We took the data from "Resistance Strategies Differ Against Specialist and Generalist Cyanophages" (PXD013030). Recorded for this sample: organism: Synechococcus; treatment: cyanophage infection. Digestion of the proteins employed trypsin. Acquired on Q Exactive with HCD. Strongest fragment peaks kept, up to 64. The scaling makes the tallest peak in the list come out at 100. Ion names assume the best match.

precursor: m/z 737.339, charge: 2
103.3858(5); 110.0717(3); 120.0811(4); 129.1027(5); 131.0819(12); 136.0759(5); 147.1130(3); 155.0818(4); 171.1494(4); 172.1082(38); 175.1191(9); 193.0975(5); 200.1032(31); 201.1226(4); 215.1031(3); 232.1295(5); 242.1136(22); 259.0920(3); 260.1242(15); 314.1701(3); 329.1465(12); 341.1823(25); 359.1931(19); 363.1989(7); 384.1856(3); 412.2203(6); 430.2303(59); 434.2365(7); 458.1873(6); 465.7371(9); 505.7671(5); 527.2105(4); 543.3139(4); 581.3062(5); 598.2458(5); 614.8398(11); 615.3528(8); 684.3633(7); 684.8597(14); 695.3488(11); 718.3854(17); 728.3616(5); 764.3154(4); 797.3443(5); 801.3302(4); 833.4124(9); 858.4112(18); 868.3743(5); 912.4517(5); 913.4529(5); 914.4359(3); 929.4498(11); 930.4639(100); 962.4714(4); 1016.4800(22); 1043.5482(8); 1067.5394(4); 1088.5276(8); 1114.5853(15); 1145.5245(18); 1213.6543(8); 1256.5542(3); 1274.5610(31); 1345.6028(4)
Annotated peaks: Imm-F = 120.0811; Imm-Y = 136.0759; a2 = 172.1082; y1 = 175.1191; b2 = 200.1032; int AST-18 = 242.1136; int AST = 260.1242; b3 = 329.1465; y3 = 363.1989; y4 = 434.2365; b4 = 458.1873; b5-18 = 527.2105; y5 = 581.3062; b6-18 = 598.2458; y6 = 695.3488; y7 = 858.4112; y8 = 929.4498; y9 = 1016.4800; y10 = 1145.5245; y11-18 = 1256.5542; y11 = 1274.5610; y12 = 1345.6028
Rank 1: [+57.0215]-AAEESAYNFASTR
Confidence: strong, 85%
Runners-up: none
Bonds covered: 11 of 12 | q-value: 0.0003 | Measured neutral mass: 1472.663 Da